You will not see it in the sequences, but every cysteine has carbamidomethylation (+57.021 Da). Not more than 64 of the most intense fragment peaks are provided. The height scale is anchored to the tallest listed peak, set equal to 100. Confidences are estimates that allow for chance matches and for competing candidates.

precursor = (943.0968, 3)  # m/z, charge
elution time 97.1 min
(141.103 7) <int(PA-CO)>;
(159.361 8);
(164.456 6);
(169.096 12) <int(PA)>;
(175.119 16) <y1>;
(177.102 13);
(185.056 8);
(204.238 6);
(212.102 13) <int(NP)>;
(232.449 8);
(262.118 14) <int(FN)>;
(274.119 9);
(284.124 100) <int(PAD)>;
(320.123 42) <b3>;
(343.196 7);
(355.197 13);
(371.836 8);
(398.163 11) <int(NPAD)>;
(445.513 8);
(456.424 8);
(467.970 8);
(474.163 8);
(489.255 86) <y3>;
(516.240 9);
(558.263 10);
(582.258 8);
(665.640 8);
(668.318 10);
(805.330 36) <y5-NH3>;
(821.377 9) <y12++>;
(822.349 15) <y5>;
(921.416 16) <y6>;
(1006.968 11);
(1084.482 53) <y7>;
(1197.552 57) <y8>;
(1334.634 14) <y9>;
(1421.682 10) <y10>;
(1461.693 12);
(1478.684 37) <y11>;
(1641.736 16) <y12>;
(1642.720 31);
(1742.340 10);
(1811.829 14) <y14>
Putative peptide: DGFNPADVEAGLYGSHLYVW(diox)DWQR
P(correct): 0.85
Could also be: another sequence or form (confidence 0.15)
Molecular formula: C129H175N33O40 | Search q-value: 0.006 | Precursor neutral mass: 2826.269 Da | Order taken from the database: D1-F3, N4-A10, G11-L12, W20-D21, W22-Q23

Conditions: Species sampled: Homo sapiens. Enzyme used for proteolysis: trypsin. MS instrument: Q Exactive | fragmentation: HCD.